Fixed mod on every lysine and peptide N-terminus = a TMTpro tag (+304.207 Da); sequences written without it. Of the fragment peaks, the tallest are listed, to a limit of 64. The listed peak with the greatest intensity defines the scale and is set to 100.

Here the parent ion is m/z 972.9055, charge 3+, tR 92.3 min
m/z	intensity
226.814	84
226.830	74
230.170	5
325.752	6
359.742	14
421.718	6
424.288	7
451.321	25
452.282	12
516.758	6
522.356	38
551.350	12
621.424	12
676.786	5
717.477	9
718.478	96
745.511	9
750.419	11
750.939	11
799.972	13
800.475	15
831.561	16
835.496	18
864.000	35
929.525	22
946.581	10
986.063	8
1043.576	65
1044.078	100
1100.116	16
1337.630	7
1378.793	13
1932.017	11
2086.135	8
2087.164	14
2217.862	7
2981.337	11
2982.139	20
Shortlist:
- FVGPTRPLVPMVAGMLDLPVAK [99%]
Mods: only the fixed ones
Formula: C123[13C]14H228N28[15N]4O32S2
Calculated mass: 2915.6990 Da
Intensity explained: 64%
Bonds covered: 12 of 21
Observed mass: 2915.695 Da
Annotated peaks: 1044.08 b17^2 13C, 718.48 y4, 1043.58 b17^2, 522.36 y2, 864.00 b14^2, 451.32 y1, 929.53 b15^2, 835.50 b13^2, 831.56 y5, 1100.12 b18^2, 800.48 b12^2 13C, 359.74 y4^2, 799.97 b12^2, 452.28 b1, 621.42 y3, 551.35 b2, 946.58 y6, 986.06 b16^2, 2086.14 b17, 424.29 a1

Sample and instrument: Digestion protease: trypsin. Instrument: Orbitrap Fusion Lumos.